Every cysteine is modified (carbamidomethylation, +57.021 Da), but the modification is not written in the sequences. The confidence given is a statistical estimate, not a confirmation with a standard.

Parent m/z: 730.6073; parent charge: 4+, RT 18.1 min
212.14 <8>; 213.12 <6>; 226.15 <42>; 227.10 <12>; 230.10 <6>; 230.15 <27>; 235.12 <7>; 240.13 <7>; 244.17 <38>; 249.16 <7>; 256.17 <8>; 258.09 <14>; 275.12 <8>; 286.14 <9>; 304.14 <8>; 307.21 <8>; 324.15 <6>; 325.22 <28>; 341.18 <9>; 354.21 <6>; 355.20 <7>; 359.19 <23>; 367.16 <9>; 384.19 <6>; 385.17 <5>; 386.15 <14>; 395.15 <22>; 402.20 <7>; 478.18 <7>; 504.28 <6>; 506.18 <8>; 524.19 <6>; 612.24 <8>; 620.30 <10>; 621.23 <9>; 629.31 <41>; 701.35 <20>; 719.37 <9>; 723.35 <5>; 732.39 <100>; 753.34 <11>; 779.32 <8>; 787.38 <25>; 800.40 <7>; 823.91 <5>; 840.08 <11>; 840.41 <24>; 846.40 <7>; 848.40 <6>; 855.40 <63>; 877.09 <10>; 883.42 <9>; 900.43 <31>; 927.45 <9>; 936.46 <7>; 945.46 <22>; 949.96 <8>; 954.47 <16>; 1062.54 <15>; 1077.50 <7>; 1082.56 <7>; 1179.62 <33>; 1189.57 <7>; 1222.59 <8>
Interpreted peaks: [(226.15, "y2-H2O"), (244.17, "y2"), (324.15, "PEP internal"), (325.22, "PKV internal"), (354.21, "y3-H2O"), (355.20, "y3-NH3"), (384.19, "b3-H2O"), (385.17, "b3-NH3"), (386.15, "PCQ internal"), (395.15, "PCH internal"), (402.20, "b3"), (524.19, "EPCH internal"), (620.30, "PCHPK internal"), (629.31, "y5"), (719.37, "PCHPKV internal"), (787.38, "y13^2"), (840.08, "y21^3"), (840.41, "y21^3 13C"), (855.40, "y7"), (900.43, "y15^2"), (936.46, "y8-H2O"), (949.96, "y16^2"), (954.47, "y8"), (1062.54, "y18^2"), (1082.56, "y9"), (1179.62, "y10")]
Putative peptide: (carb)-TKEPCHPKVPEPCHPKVPEPCQPK [more likely than not] or TKEPCHPK(carb)VPEPCHPKVPEPCQPK [less likely]
The peaks do not settle the modification site.
Observed mass: 2918.400 Da

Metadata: This one is from Homo sapiens. Conditions of this sample: material: lung tissue; clinical group: lung squamous cell carcinoma tumor; method: label-free LC-MS/MS, Q Exactive, basic reversed-phase fractionation; fraction: bRPLC fraction 12. Enzyme: trypsin. Precursors were fragmented using HCD.